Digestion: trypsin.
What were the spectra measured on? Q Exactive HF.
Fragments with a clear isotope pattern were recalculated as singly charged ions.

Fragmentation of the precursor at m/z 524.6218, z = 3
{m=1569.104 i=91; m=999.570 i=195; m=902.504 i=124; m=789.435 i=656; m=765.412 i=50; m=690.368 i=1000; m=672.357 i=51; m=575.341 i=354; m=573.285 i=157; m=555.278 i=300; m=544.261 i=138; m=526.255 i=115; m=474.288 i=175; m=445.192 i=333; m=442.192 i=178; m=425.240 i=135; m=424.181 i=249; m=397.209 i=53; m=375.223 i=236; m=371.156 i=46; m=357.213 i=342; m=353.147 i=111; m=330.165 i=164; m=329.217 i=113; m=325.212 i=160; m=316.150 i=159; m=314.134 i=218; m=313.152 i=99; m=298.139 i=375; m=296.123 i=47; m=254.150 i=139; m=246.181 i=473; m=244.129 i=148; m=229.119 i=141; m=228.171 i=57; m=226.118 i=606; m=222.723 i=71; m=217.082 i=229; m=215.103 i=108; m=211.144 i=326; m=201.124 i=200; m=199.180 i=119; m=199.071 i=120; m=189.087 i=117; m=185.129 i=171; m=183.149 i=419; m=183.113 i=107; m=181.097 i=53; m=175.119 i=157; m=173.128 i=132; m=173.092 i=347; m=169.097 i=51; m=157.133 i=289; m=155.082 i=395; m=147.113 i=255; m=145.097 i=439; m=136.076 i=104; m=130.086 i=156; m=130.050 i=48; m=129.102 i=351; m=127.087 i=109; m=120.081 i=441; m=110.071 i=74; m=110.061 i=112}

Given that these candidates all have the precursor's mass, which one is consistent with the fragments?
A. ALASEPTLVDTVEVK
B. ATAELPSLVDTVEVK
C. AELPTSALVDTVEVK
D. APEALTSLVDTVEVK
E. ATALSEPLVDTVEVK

The answer is E. b and y ions matched: 9 for A, 10 for B, 8 for C, 10 for D and 12 for E.

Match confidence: secure
Fragment assignments:
129.10 y1-H2O
130.09 y1-NH3
145.10 a2
147.11 y1
155.08 b2-H2O
157.13 int AL-CO
173.09 b2
173.13 int LS-CO
183.11 int LS-H2O
183.15 int PL-CO
185.13 int AL
189.09 int SE-CO
199.07 int SE-H2O
201.12 int LS
211.14 int PL
215.10 int VD
217.08 int SE
226.12 b3-H2O
228.17 y2-H2O
229.12 int VE
244.13 b3
246.18 y2
296.12 int SEP-H2O
298.14 int VDT-H2O
314.13 int SEP
316.15 int VDT
329.22 a4
330.17 int LSE
357.21 b4
375.22 y3
425.24 int PLVD
445.19 int DTVE
474.29 y4
555.28 b6-H2O
573.29 b6
575.34 y5
672.36 y6-H2O
690.37 y6
765.41 b8-H2O
789.44 y7
999.57 y9